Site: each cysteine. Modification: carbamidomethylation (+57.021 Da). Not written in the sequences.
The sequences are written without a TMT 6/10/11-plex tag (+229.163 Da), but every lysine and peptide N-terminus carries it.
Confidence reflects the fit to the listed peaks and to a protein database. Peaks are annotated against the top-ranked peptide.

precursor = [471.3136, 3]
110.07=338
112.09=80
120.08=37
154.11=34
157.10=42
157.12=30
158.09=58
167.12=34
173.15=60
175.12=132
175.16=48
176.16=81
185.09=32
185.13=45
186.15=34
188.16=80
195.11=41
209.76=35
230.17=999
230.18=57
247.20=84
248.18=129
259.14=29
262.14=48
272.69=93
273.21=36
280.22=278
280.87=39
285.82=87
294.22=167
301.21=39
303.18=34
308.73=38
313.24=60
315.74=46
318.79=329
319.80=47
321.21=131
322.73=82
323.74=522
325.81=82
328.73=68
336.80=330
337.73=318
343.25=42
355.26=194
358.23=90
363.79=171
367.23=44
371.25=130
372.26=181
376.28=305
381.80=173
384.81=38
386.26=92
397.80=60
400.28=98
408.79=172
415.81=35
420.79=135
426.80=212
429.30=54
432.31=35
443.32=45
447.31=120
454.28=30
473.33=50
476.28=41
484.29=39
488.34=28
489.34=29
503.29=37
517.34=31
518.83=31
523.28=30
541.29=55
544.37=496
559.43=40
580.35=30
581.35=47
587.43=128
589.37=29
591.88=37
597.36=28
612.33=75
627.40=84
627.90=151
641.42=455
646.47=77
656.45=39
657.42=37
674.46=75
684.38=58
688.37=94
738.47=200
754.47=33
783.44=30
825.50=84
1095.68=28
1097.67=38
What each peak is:
y1 +K: 376.28
y2 +A: 447.31
y3 +P: 544.37
y3(2+): 272.69
y4 +P: 641.42
y4(2+): 321.21
y5 +P: 738.47
y6 +S: 825.50
b1 +K: 587.43
b1(2+): 294.22
b2 +S: 674.46
b2(2+): 337.73
b3(2+) +P: 386.26
b6(2+) +PPA: 518.83
y2-18: 429.30
b2-18: 656.45
b2-18(2+): 328.73
a1: 559.43
a2: 646.47
intact tag: 230.17
Sequence: KSPPPAK (99%)
Modified residues: only the fixed ones
Chemical formula: C57[13C]12H117N12[15N]3O15
Theoretical neutral mass: 1410.9167 Da
Error: +1.6 ppm
Cleavages seen: 6 of 6
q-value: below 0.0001
Taxon: Homo sapiens

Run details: The sample originates from Homo sapiens. Sample conditions: run type: fraction series; material: cells; fraction: 7. The proteins underwent trypsin digestion. These are HCD spectra acquired on Q Exactive HF.